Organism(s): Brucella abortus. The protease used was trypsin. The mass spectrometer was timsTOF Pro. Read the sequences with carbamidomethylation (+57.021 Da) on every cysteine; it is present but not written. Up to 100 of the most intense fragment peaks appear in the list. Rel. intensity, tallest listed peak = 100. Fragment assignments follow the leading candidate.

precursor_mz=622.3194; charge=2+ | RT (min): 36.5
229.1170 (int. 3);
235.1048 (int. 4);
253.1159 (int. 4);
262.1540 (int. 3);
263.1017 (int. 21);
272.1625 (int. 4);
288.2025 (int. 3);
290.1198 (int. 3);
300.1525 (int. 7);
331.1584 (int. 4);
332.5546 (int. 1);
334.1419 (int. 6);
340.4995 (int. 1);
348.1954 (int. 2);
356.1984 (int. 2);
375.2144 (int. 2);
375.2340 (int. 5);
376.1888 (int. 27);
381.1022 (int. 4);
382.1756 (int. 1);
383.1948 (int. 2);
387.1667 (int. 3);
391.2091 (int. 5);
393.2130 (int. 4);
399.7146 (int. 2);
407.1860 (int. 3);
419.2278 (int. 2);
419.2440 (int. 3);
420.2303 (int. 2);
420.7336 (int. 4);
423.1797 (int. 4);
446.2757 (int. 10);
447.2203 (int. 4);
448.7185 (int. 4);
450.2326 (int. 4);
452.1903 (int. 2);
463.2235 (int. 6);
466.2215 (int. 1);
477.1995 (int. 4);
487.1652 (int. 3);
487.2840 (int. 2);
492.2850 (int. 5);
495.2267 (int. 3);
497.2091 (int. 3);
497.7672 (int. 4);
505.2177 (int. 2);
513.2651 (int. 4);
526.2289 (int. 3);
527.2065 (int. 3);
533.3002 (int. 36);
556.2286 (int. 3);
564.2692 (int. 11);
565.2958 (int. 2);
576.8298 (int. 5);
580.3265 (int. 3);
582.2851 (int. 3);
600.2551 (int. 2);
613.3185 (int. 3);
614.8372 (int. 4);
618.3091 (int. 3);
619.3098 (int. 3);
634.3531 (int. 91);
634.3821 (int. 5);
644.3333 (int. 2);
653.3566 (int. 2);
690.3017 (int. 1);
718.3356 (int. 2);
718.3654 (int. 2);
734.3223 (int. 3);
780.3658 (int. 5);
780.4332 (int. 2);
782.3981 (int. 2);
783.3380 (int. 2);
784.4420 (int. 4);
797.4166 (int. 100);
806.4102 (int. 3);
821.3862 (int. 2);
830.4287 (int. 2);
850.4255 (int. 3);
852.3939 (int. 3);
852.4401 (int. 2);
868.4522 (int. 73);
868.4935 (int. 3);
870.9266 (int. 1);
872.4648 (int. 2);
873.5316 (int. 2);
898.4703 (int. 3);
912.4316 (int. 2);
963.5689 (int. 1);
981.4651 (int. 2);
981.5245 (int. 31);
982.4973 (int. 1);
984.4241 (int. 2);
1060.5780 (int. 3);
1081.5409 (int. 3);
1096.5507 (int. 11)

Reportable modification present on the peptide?
No, none.

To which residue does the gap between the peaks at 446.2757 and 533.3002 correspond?
Observed difference: 87.0245. Matching residue: serine (S). Residue mass: 87.0320.

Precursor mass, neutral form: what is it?
1242.624 Da, where the mass equals 2 times (m/z − 1.00728).

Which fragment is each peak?
- 262.1540: y2
- 375.2340: y3
- 446.2757: y4
- 533.3002: y5
- 634.3531: y6
- 797.4166: y7
- 868.4522: y8
- 981.5245: y9
- 1096.5507: y10
- 263.1017: b2
- 376.1888: b3
- 447.2203: b4
- 982.4973: b9
- 850.4255: y8-H2O
- 780.3658: b7-H2O
- 235.1048: a2
- 348.1954: a3
- 419.2278: a4
- 613.3185: parent-H2O++
- 229.1170: internal DI
- 272.1625: internal SAL

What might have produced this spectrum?
* FDIAYTSALSR 0.99